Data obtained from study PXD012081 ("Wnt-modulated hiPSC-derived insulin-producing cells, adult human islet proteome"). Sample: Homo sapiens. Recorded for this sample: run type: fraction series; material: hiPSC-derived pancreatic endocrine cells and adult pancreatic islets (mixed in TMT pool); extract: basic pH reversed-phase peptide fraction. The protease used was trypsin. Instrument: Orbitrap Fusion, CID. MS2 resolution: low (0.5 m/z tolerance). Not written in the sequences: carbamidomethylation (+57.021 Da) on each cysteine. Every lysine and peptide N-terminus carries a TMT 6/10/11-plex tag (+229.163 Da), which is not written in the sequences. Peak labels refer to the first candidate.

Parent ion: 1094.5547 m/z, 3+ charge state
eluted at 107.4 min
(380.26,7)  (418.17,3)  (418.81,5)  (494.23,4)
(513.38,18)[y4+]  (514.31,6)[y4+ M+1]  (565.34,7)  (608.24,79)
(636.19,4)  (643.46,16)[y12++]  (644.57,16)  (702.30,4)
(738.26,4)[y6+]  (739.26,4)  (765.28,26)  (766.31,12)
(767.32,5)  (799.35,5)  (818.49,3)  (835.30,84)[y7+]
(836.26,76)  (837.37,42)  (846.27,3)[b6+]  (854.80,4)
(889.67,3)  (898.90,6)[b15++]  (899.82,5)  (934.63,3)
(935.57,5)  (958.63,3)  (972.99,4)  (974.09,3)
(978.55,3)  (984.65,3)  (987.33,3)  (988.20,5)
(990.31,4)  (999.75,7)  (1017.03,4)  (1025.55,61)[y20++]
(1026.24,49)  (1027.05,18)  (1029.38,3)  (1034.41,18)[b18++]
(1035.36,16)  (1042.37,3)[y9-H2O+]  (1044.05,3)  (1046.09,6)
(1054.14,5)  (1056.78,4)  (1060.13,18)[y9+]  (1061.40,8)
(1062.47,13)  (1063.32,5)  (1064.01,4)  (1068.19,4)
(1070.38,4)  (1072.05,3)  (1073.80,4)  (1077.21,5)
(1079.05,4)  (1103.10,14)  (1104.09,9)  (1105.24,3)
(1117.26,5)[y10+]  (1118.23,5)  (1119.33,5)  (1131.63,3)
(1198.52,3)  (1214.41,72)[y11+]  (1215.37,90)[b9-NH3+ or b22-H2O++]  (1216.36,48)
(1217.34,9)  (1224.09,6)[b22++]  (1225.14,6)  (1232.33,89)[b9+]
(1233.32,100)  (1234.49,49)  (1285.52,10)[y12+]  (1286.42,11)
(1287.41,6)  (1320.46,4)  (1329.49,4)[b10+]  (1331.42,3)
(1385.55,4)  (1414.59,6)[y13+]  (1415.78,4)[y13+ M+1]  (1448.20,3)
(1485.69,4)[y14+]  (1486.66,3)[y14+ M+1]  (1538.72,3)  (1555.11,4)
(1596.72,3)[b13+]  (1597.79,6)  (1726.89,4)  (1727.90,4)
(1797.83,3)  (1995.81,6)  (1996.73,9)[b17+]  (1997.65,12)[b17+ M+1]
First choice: SVVESDQEEPPGLEAAEAPGPQPPQPLQR 0.99
Calculated monoisotopic mass: 3280.6415 Da | Matched intensity: 40% | Cleavages seen: 13 of 28 | Protein: Serine/threonine-protein kinase WNK2 (WNK2, Q9Y3S1) | Organism: Homo sapiens | Precursor neutral mass: 3280.642 Da | Residues the ladder does not order: S1-D6, Q7-E9, P11-L13, E14-A15, P21-Q22, P24-Q25, P26-R29